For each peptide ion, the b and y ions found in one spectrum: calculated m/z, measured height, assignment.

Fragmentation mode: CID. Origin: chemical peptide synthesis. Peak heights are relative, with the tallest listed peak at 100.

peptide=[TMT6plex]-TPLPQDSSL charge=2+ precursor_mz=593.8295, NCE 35
968.525 ... 12% "b7"
881.493 ... 7% "b6"
856.441 ... 12% "y8"
766.466 ... 10% "b5"
646.304 ... 86% "y6"
549.251 ... 5% "y5"
541.355 ... 100% "b3"
428.271 ... 3% "b2"
421.193 ... 5% "y4"
331.218 ... 9% "b1"
306.166 ... 2% "y3"
219.134 ... 5% "y2"

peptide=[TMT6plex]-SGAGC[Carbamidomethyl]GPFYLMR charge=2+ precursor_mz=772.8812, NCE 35
1370.643 ... 47% "b11"
1239.603 ... 52% "b10"
1228.560 ... 50% "y11"
1171.539 ... 17% "y10"
1126.519 ... 65% "b9"
1100.502 ... 54% "y9"
1043.480 ... 16% "y8"
963.456 ... 100% "b8"
883.449 ... 43% "y7"
826.428 ... 25% "y6"
816.387 ... 5% "b7"
729.375 ... 7% "y5"
719.334 ... 74% "b6"
662.313 ... 52% "b5"
614.784 ... 1% "y11^2+"
582.307 ... 13% "y4"
502.282 ... 16% "b4"
445.261 ... 36% "b3"
419.243 ... 12% "y3"
413.718 ... 2% "y6^2+"
374.224 ... 20% "b2"
317.202 ... 17% "b1"
306.159 ... 8% "y2"

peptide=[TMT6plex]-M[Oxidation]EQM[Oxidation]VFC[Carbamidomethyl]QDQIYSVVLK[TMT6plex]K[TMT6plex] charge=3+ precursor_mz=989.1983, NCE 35
1315.568 ... 20% "b8"
1295.660 ... 80% "b17^2+"
1294.850 ... 60% "y7"
1131.786 ... 40% "y6"
1044.755 ... 40% "y5"
1043.592 ... 40% "y13^2+"
1027.479 ... 40% "b6"
970.058 ... 60% "y12^2+"
945.686 ... 100% "y4"
880.411 ... 40% "b5"
846.618 ... 60% "y3"
826.013 ... 20% "y10^2+"
768.500 ... 100% "y9^2+"
733.534 ... 60% "y2"
647.929 ... 40% "y7^2+"
376.276 ... 40% "y1"

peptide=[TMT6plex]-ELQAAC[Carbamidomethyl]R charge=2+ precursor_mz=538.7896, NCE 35
902.460 ... 40% "b6"
742.430 ... 100% "b5"
718.366 ... 73% "y6"
671.393 ... 69% "b4"
605.282 ... 21% "y5"
600.355 ... 55% "b3"
477.224 ... 23% "y4"
472.297 ... 29% "b2"
406.187 ... 10% "y3"
359.687 ... 7% "y6^2+"
359.213 ... 50% "b1"
335.150 ... 8% "y2"
303.145 ... 7% "y5^2+"
239.116 ... 1% "y4^2+"
175.119 ... 21% "y1"

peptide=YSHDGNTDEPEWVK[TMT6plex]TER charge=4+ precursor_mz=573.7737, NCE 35
1021.492 ... 2% "y15^2+"
1019.370 ... 10% "b9"
890.328 ... 3% "b8"
775.301 ... 3% "b7"
759.393 ... 8% "y10^2+"
710.341 ... 2% "y16^3+"
706.659 ... 23% "b16^3+"
701.880 ... 22% "y9^2+"
674.253 ... 4% "b6"
637.359 ... 100% "y8^2+"
635.644 ... 1% "y14^3+"
629.962 ... 3% "b14^3+"
623.236 ... 4% "b11^2+"
588.832 ... 13% "y7^2+"
560.210 ... 5% "b5"
558.715 ... 12% "b10^2+"
540.281 ... 4% "y11^3+"
524.311 ... 16% "y6^2+"
510.189 ... 17% "b9^2+"
503.188 ... 3% "b4"
445.667 ... 15% "b8^2+"
431.271 ... 7% "y5^2+"
425.242 ... 84% "y8^3+"
405.209 ... 2% "y3"
388.162 ... 2% "b3"
381.737 ... 5% "y4^2+"
175.119 ... 2% "y1"

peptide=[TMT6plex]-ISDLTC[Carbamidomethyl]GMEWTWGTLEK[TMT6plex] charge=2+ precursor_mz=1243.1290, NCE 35
1980.940 ... 6% "b15"
1940.945 ... 32% "y14"
1867.856 ... 7% "b14"
1827.861 ... 13% "y13"
1766.808 ... 8% "b13"
1726.813 ... 21% "y12"
1709.786 ... 12% "b12"
1566.782 ... 32% "y11"
1523.707 ... 22% "b11"
1509.761 ... 11% "y10"
1422.660 ... 33% "b10"
1378.720 ... 32% "y9"
1249.678 ... 19% "y8"
1107.538 ... 47% "b8"
1063.599 ... 63% "y7"
976.497 ... 28% "b7"
970.976 ... 2% "y14^2+"
962.551 ... 72% "y6"
919.476 ... 19% "b6"
914.434 ... 2% "y13^2+"
783.895 ... 2% "y11^2+"
776.472 ... 69% "y5"
759.445 ... 22% "b5"
755.384 ... 2% "y10^2+"
719.450 ... 11% "y4"
658.397 ... 26% "b4"
618.402 ... 18% "y3"
545.313 ... 100% "b3"
505.318 ... 20% "y2"
430.286 ... 7% "b2"
376.276 ... 18% "y1"

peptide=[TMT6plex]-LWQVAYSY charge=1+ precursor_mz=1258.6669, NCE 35
1077.593 ... 80% "b7"
990.561 ... 100% "b6"
916.420 ... 2% "y7"
827.498 ... 68% "b5"
756.461 ... 48% "b4"
730.341 ... 7% "y6"
657.392 ... 44% "b3"
529.334 ... 11% "b2"

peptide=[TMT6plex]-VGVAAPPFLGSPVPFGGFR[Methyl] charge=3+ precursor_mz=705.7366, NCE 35
1421.835 ... 2% "b13"
1225.714 ... 14% "b11"
1147.626 ... 2% "y11"
1138.682 ... 4% "b10"
1081.661 ... 17% "b9"
1034.542 ... 26% "y10"
977.520 ... 10% "y9"
968.577 ... 30% "b8"
893.986 ... 3% "y18^2+"
890.488 ... 75% "y8"
865.475 ... 1% "y17^2+"
815.941 ... 1% "y16^2+"
793.436 ... 6% "y7"
780.422 ... 1% "y15^2+"
744.904 ... 32% "y14^2+"
724.456 ... 5% "b6"
696.377 ... 11% "y13^2+"
694.367 ... 67% "y6"
647.851 ... 2% "y12^2+"
627.403 ... 100% "b5"
597.314 ... 3% "y5"
574.317 ... 6% "y11^2+"
556.366 ... 9% "b4"
517.775 ... 8% "y10^2+"
489.264 ... 14% "y9^2+"
485.328 ... 22% "b3"
450.246 ... 6% "y4"
445.748 ... 27% "y8^2+"
393.224 ... 1% "y3"
347.687 ... 13% "y6^2+"

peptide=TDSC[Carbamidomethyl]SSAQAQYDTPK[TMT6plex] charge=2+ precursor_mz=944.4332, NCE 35
1584.753 ... 18% "y12"
1424.722 ... 12% "y11"
1415.538 ... 50% "b13"
1337.690 ... 9% "y10"
1314.490 ... 29% "b12"
1250.658 ... 21% "y9"
1199.463 ... 29% "b11"
1179.621 ... 32% "y8"
1051.562 ... 76% "y7"
1036.400 ... 47% "b10"
980.525 ... 21% "y6"
908.341 ... 24% "b9"
893.909 ... 9% "y14^2+"
852.466 ... 74% "y5"
837.304 ... 35% "b8"
836.396 ... 24% "y13^2+"
792.880 ... 6% "y12^2+"
709.246 ... 15% "b7"
689.403 ... 53% "y4"
590.314 ... 3% "y8^2+"
574.376 ... 41% "y3"
473.328 ... 100% "y2"
464.145 ... 3% "b4"
376.276 ... 15% "y1"
304.114 ... 12% "b3"

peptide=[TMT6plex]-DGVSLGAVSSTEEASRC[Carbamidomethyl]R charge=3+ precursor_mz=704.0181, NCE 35
1461.727 ... 4% "b13"
1332.684 ... 5% "b12"
1203.642 ... 1% "b11"
1182.517 ... 2% "y10"
1102.594 ... 2% "b10"
1095.485 ... 2% "y9"
1015.562 ... 8% "b9"
1008.453 ... 3% "y8"
968.468 ... 35% "b17^2+"
928.530 ... 23% "b8"
907.405 ... 3% "y7"
888.452 ... 20% "b16^2+"
883.429 ... 100% "y17^2+"
854.918 ... 5% "y16^2+"
829.462 ... 71% "b7"
805.384 ... 32% "y15^2+"
778.362 ... 4% "y6"
761.868 ... 21% "y14^2+"
758.425 ... 36% "b6"
676.815 ... 5% "y12^2+"
649.320 ... 6% "y5"
641.296 ... 4% "y11^2+"
591.762 ... 6% "y10^2+"
588.319 ... 26% "b4"
578.283 ... 3% "y4"
548.246 ... 6% "y9^2+"
504.730 ... 3% "y8^2+"
501.287 ... 19% "b3"
454.206 ... 2% "y7^2+"
402.219 ... 8% "b2"
389.685 ... 18% "y6^2+"
345.197 ... 12% "b1"
335.150 ... 6% "y2"
325.164 ... 12% "y5^2+"
289.645 ... 1% "y4^2+"